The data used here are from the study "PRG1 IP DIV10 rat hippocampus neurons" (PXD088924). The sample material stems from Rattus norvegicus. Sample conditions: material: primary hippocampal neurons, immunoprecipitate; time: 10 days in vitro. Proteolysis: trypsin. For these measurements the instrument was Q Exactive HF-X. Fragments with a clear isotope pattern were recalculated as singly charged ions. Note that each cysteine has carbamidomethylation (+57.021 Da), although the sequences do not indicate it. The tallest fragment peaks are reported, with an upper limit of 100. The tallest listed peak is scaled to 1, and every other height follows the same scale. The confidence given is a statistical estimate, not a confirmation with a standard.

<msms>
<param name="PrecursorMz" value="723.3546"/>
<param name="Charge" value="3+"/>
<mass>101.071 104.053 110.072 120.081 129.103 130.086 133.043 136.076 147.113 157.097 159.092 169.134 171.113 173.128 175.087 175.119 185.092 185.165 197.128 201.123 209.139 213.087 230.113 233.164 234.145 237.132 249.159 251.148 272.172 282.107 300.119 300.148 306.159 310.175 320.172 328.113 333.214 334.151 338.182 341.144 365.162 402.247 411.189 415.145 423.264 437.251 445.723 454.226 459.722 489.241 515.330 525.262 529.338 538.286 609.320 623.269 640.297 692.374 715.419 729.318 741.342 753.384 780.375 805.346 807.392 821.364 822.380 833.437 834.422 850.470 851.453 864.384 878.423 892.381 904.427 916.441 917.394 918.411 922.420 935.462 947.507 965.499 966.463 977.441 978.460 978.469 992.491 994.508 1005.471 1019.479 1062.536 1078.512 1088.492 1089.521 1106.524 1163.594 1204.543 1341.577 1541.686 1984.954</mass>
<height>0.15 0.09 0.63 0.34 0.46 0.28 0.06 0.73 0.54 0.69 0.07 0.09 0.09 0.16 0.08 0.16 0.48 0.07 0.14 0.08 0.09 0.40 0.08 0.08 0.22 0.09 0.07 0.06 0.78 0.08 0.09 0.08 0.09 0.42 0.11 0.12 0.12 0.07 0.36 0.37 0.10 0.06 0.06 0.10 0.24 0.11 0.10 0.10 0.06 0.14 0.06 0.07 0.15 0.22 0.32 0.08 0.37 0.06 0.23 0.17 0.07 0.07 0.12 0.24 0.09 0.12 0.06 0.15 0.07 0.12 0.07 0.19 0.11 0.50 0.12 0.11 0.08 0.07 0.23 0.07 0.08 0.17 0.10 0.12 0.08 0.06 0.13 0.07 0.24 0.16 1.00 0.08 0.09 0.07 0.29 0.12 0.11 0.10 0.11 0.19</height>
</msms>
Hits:
1. SPDDASRYITPDQLADLYK	very high
Modified residues: none; Molecular formula: C95H146N24O34; Calculated monoisotopic mass: 2167.0433 Da; Precursor error: -0.6 ppm; Explained intensity: 54%; Bonds covered: 14 of 18; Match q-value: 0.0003; Precursor neutral mass: 2167.042 Da; Order not shown by the fragments: S1-P2, A5-R7, Q13-L14
Annotated peaks: 147.113 [y1], 310.175 [y2], 423.264 [y3], 538.286 [y4], 609.320 [y5], 850.470 [y7], 965.499 [y8], 1062.536 [y9], 1163.594 [y10], 992.491 [y17(2+)], 185.092 [b2], 300.119 [b3], 415.145 [b4], 729.318 [b7], 365.162 [b7(2+)], 892.381 [b8], 1005.471 [b9], 1106.524 [b10], 780.375 [b14(2+)], 129.103 [y1-18], 130.086 [y1-17], 833.437 [y7-17], 282.107 [b3-18], 1088.492 [b10-18], 807.392 [b15-17(2+)], 864.384 [b16-18(2+)], 157.097 [a2], 1078.512 [a10], 213.087 [PD internal], 320.172 [RY internal], 328.113 [PDD internal], 341.144 [PDQ internal], 640.297 [PDQLAD internal], 101.071 [imm Q], 136.076 [imm Y]